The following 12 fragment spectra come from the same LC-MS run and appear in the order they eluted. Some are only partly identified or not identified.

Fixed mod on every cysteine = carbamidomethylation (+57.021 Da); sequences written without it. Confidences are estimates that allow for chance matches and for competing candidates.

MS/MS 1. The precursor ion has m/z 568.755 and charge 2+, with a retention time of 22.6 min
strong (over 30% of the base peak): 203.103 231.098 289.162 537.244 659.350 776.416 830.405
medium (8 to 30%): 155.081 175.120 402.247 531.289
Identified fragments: 175.12 y1 +R; 289.16 y2 +N; 402.25 y3 +L; 531.29 y4 +E; 659.35 y5 +Q
Likeliest peptide: EAEM[+15.9949]QELNR picked at isotope +1 [99%]
Chemical formula: C44H74N14O19S; Explained intensity: 37%; Cleavages seen: 5 of 8; From protein: GOLD domain-containing protein (A0A3Q7H8P4)

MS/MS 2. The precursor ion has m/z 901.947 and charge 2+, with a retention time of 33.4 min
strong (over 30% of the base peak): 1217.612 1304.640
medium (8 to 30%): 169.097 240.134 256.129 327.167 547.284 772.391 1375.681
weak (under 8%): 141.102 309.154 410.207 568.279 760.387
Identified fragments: 547.28 y5; 760.39 y7 +NV; 1217.61 y12; 1304.64 y13 +S; 1375.68 y14 +A; 772.39 y16^2+ +PA; 410.21 b5-H2O; 568.28 b7-H2O; 141.10 internal-PA-CO; 169.10 internal-PA; 240.13 internal-PAA; 256.13 internal-SPA; 327.17 internal-SPAA
Likeliest peptide: ATSPAASPSSSVNVNASQK [90%]
Chemical formula: C73H123N23O30; Explained intensity: 97%; Cleavages seen: 6 of 18; From protein: ornithine carbamoyltransferase (OTC, K4BVE0); Peptide ends: one end was not made by the enzyme

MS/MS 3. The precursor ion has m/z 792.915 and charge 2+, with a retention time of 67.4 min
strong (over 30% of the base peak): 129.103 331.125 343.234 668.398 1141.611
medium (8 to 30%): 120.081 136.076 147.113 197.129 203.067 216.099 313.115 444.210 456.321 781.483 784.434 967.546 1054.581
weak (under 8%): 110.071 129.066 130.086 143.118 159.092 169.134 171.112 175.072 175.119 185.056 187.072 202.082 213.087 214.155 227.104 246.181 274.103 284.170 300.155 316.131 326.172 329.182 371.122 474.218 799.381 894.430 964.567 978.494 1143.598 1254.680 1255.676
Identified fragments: 147.11 y1 +K; 246.18 y2 +V; 343.23 y3 +P; 456.32 y4 +I; 668.40 y6 +PD; 781.48 y7 +L; 967.55 y9 +GE; 1054.58 y10 +S; 1141.61 y11 +S; 203.07 b2 +DS; 331.13 b3 +Q; 444.21 b4 +L; 129.10 y1-H2O; 130.09 y1-NH3; 185.06 b2-H2O; 313.12 b3-H2O; 175.07 a2; 169.13 internal-PV-CO; 187.07 internal-GE; 197.13 internal-PV; 213.09 internal-PD; 216.10 internal-SQ; 274.10 internal-SGE; 300.16 internal-GEL; 326.17 internal-LPD; 329.18 internal-SQL
Likeliest peptide: DSQLSSGELPDIPVK [90%]
Chemical formula: C68H113N17O26; Explained intensity: 78%; Cleavages seen: 11 of 14; From protein: Peptidase M20 dimerisation domain-containing protein (LOC101249161, A0A3Q7FX70); Peptide ends: one end was not made by the enzyme

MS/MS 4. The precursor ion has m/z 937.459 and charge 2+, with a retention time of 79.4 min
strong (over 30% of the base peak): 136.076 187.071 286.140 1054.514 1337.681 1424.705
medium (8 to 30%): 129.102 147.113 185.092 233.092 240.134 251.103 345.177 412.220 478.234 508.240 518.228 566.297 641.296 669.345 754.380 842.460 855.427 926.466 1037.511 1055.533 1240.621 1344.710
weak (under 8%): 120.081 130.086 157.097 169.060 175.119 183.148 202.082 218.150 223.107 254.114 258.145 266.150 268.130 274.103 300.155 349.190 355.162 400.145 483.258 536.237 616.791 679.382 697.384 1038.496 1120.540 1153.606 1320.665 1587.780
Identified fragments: 147.11 y1 +K; 218.15 y2 +A; 349.19 y3 +M; 478.23 y4 +E; 641.30 y5 +Y; 754.38 y6 +L; 855.43 y7 +T; 926.47 y8 +A; 1054.51 y9 +Q; 1153.61 y10 +V; 1240.62 y11 +S; 1337.68 y12 +P; 669.35 y12^2+; 1424.71 y13 +S; 1587.78 y14 +Y; 187.07 b2 +EG; 286.14 b3 +V; 536.24 b5 +YS; 129.10 y1-H2O; 130.09 y1-NH3; 1320.67 y12-NH3; 169.06 b2-H2O; 268.13 b3-H2O; 518.23 b5-H2O; 258.15 a3; 508.24 a5; 157.10 internal-GV; 185.09 internal-SP; 223.11 internal-YS-CO; 233.09 internal-YS-H2O; 251.10 internal-YS; 412.22 internal-PSVQ; 483.26 internal-PSVQA; 136.08 imm(Y)
Likeliest peptide: EGVYSPSVQATLYEMAK picked at isotope +1 [99%]
Chemical formula: C83H129N19O28S; Explained intensity: 78%; Cleavages seen: 15 of 16

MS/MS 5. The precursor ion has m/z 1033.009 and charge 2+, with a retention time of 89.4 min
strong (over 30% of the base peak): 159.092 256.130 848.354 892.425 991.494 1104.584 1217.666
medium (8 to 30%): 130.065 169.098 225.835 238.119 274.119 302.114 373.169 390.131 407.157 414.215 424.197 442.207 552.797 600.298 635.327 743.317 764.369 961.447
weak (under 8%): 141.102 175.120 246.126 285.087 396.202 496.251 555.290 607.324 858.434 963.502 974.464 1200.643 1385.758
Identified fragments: 407.16 y3 +WDS; 848.35 y7; 961.45 y8 +L; 635.33 b6; 764.37 b7 +E; 892.43 b8 +Q; 991.49 b9 +V; 496.25 b9^2+; 1104.58 b10 +I; 552.80 b10^2+; 1217.67 b11 +L; 1385.76 b13 +PA; 974.46 b9-NH3; 1200.64 b11-NH3; 963.50 a9; 141.10 internal-PA-CO; 169.10 internal-PA; 238.12 internal-PAS-H2O; 246.13 internal-SW-CO; 256.13 internal-PAS; 274.12 internal-SW; 302.11 internal-WD; 373.17 internal-WW; 442.21 internal-PASW; 743.32 internal-PASWWD; 159.09 imm(W)
Likeliest peptide: IANAQHEQVILPASWWDS [90%]
Chemical formula: C94H137N25O28; Explained intensity: 87%; Cleavages seen: 8 of 17; From protein: Cupin type-1 domain-containing protein (LOC101257482, A0A3Q7H0U9); Peptide ends: one end was not made by the enzyme

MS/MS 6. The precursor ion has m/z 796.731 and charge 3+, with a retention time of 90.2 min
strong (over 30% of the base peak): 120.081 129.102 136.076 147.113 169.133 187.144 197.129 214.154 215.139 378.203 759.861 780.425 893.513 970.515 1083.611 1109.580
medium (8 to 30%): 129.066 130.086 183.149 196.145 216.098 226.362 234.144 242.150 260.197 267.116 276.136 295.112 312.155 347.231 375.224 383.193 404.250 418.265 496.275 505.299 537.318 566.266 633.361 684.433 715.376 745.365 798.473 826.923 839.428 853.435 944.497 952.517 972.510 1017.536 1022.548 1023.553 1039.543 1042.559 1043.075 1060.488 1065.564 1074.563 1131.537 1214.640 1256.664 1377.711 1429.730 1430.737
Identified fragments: 147.11 y1 +K; 234.14 y2 +S; 347.23 y3 +L; 418.27 y4 +A; 505.30 y5 +S; 633.36 y6 +Q; 780.43 y7 +F; 893.51 y8 +L; 1022.55 y9 +E; 1109.58 y10 +S; 1256.66 y11 +F; 1060.49 b10; 1131.54 b11 +A; 566.27 b11^2+; 129.10 y1-H2O; 130.09 y1-NH3; 120.08 imm(F); 1023.55 y9 isotope
Likeliest peptide: VKADDQSTSQAFSELFQSALSK picked at isotope +1 [99%]
Chemical formula: C103H163N27O38; Explained intensity: 33%; Cleavages seen: 12 of 21

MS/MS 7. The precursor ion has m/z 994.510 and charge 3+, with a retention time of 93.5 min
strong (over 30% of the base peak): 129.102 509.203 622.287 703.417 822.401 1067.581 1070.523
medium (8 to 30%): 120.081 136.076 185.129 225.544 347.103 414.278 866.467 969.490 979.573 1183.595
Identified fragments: 509.20 y4; 622.29 y5 +L; 822.40 y7 +TV; 969.49 y8 +F; 1070.52 y9 +T; 1183.60 y10 +I; 185.13 b2 +LA; 1067.58 b10; 129.10 y1-H2O; 347.10 internal-CAD; 120.08 imm(F)
Likeliest peptide: LAEDVKPQSVILCADGTITFTVLSCDK picked at isotope +1 [90%]
Chemical formula: C129H214N32O44S2; Explained intensity: 78%; Cleavages seen: 8 of 26; From protein: Pyruvate kinase (LOC101265671, A0A3Q7EDU1)

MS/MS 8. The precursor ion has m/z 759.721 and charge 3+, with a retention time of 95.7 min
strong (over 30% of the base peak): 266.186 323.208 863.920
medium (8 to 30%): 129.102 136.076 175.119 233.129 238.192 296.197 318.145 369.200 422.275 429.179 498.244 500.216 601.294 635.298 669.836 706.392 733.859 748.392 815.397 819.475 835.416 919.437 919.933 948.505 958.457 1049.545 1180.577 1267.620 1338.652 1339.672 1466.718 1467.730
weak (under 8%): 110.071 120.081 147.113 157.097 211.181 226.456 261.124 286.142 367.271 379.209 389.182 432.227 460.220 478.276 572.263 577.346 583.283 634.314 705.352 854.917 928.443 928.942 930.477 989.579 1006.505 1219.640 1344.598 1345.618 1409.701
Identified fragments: 175.12 y1 +R; 379.21 y3 +GF; 478.28 y4 +V; 577.35 y5 +V; 706.39 y6 +E; 819.48 y7 +I; 989.58 y9 +GL; 1219.64 y11 +DD; 601.29 b5; 958.46 b8 +PPY; 1344.60 b12; 583.28 b5-H2O; 635.30 b11-H2O^2+; 120.08 imm(F); 136.08 imm(Y)
Likeliest peptide: DRDLTPPYVDDGLIEVVGFR picked at isotope +1 [99%]
Chemical formula: C102H158N26O33; Explained intensity: 17%; Cleavages seen: 11 of 19; From protein: Diacylglycerol kinase (LOC101257014, A0A3Q7ICL0)

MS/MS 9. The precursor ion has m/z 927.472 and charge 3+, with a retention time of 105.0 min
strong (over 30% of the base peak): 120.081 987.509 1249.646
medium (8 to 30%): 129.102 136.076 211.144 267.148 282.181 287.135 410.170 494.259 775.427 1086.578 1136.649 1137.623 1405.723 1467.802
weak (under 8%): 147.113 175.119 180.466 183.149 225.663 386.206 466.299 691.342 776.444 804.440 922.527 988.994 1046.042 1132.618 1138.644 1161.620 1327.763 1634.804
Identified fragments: 175.12 y1 +R; 775.43 y6; 987.51 y8 +PD; 494.26 y8^2+; 1086.58 y9 +V; 1249.65 y10 +Y; 1405.72 y12 +GV; 1634.80 y14 +NN[+0.9840]; 988.99 y18^2+; 1137.62 y21^2+ +LAL; 410.17 b3 +FFD; 691.34 b6 +PLA; 804.44 b7 +L; 287.14 y2-NH3; 267.15 a2; 183.15 internal-PL-CO; 211.14 internal-PL; 282.18 internal-PLA; 386.21 internal-GTLN; 466.30 internal-PLALA; 120.08 imm(F); 136.08 imm(Y)
Likeliest peptide: FFDPLALAGTLNN[+0.9840]GVYVPDTEKLER [80%]; alternatively FFDPLALAGTLN[+0.9840]NGVYVPDTEKLER [10%]
Localization is not certain.

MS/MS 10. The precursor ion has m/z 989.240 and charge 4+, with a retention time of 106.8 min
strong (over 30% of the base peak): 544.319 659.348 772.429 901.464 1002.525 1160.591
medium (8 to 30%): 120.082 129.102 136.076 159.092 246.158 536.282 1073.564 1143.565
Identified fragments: 246.16 y2 +AR; 544.32 y5 +ANI; 659.35 y6 +D; 772.43 y7 +I; 901.46 y8 +E; 1002.53 y9 +T; 1073.56 y10 +A; 1160.59 y11 +S; 1143.57 b11; 536.28 internal-PNNPL; 120.08 imm(F); 136.08 imm(Y); 159.09 imm(W)
Likeliest peptide: TKPNNPLFGSSLIEYAQIEQWNDFSATEIDANIAR picked at isotope +1 [85%]; alternatively something unlisted [15%]
Chemical formula: C176H266N46O58; Explained intensity: 95%; Cleavages seen: 9 of 34; From protein: Uncharacterized protein (LOC101248107, A0A3Q7GQM4)

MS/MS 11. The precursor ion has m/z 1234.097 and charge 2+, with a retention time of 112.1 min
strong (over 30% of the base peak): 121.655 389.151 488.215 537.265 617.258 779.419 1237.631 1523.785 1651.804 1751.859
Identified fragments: 537.27 y4; 1237.63 y10; 1651.80 y14; 488.22 b4; 617.26 b5 +E; 389.15 internal-VCE
Likeliest peptide: EVVCEVVEGDITQMVIQFQDK picked at isotope +1 [90%]
Chemical formula: C106H172N26O37S2; Explained intensity: 64%; Cleavages seen: 5 of 20; From protein: Uncharacterized protein (A0A3Q7HX94)

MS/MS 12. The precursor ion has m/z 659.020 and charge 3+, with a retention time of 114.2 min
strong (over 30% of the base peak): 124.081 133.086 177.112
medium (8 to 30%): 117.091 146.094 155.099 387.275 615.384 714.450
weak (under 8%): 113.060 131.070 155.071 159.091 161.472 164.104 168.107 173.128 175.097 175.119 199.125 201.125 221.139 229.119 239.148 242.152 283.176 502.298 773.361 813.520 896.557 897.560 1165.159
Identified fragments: 175.12 y1 +R; 387.28 y3 +LV; 502.30 y4 +D; 615.38 y5 +L; 714.45 y6 +V; 813.52 y7 +V; 896.56 y8-CH4SO; 159.09 imm(W); 897.56 y8-CH4SO isotope
Likeliest peptide: VSDWGDLLQM[+15.9949]VVLDLVR picked at isotope +1 [90%]
Chemical formula: C88H144N22O27S; Explained intensity: 19%; Cleavages seen: 6 of 16; From protein: Coatomer subunit beta (LOC101248531, A0A3Q7IMC4)

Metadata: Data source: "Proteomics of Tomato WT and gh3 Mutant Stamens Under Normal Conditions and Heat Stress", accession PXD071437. The sample analysed here came from Solanum lycopersicum. Proteins were subjected to digestion with trypsin. The experiment used Q Exactive as its mass spectrometer.